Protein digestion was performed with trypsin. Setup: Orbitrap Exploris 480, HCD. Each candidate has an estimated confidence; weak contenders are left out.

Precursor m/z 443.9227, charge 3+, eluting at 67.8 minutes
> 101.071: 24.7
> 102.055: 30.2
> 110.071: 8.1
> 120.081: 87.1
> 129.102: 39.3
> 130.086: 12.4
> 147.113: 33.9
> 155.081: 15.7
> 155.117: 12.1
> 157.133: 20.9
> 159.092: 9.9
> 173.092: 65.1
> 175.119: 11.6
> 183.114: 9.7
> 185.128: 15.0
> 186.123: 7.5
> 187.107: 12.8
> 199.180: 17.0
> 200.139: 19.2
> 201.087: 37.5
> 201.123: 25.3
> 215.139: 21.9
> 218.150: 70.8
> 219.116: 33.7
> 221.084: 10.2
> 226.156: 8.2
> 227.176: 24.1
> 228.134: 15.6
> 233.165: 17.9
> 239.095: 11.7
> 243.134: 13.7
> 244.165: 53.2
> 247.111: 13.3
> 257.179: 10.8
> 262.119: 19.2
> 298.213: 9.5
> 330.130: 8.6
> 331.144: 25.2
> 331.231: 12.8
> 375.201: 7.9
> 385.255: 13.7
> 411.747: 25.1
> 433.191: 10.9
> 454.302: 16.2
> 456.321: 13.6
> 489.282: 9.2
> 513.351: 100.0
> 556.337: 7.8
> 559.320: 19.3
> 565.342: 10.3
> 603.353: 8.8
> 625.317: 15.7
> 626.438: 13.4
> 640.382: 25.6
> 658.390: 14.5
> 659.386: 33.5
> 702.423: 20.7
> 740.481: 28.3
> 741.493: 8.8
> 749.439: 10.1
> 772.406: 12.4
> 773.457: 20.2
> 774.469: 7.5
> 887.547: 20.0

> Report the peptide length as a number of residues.
Its length is 11 residues.

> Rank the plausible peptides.
AEELFNIPIRK (0.99)

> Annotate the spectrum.
147.113 y1
513.351 y4
257.179 y4++
626.438 y5
740.481 y6
887.547 y7
565.342 y9++
201.087 b2
330.130 b3
129.102 y1-H2O
130.086 y1-NH3
200.139 y3-NH3++
556.337 y9-H2O++
173.092 a2
375.201 internal LFN
102.055 imm E
120.081 imm F

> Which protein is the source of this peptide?
Transposase (KHY35_24245, A0A943DW47, Bacteroides thetaiotaomicron), residues 110 to 120; the same sequence is also encoded elsewhere (other genes: 1).

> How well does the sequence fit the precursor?
Error in ppm: +0.8 (calculated m/z 443.9224).